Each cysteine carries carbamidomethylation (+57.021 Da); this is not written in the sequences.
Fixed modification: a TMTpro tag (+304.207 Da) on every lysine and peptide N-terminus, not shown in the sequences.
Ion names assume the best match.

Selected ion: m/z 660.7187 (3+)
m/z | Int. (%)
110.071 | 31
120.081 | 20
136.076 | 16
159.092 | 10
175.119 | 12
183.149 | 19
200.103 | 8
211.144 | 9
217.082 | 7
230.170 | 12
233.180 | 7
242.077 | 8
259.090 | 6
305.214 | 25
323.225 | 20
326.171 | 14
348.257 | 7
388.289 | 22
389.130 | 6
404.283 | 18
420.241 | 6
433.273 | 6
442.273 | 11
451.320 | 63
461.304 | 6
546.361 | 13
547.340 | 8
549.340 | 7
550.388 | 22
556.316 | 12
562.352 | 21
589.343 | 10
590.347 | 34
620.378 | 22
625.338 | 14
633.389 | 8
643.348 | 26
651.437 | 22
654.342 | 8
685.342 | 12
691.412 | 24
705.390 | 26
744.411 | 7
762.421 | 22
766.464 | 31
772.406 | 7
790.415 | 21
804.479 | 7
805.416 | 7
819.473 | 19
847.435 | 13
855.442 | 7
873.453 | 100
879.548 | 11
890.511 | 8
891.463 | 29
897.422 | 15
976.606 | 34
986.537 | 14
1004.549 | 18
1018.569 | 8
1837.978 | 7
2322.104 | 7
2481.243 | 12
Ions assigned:
ion	m/z
y1	451.320
y2	550.388
y3	651.437
y4	766.464
y5	879.548
y6	976.606
b1	442.273
b3	556.316
b4	643.348
b5	790.415
b6	891.463
b7	1004.549
b4-18	625.338
b5-18	772.406
b6-18	873.453
b7-18	986.537
a5	762.421
int LP-28	183.149
int LP	211.144
int DT	217.082
int PLD	326.171
H immonium	110.071
F immonium	120.081
cleaved tag	305.214
Peptide: HGGSFTLPLDTVK
Probability: 0.99
Theoretical neutral mass: 1979.1337 Da
Mass error: +0.3 ppm
Bond coverage: 11 of 12
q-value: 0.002
Protein: Microtubule-associated protein 2 (Map2, P15146)
Organism: Rattus norvegicus
Observed mass: 1979.134 Da
Order not fixed by the main ion series: none

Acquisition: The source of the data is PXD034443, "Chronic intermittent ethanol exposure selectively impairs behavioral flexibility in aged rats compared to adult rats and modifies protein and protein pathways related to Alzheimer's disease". The sample was taken from Rattus norvegicus. Sample details: material: hippocampus; time: aged (70 weeks old at start); tmt mix: ethanol gavage and water gavage rats; fraction: 10. The proteins were cleaved with trypsin. Acquisition instrument: Q Exactive HF.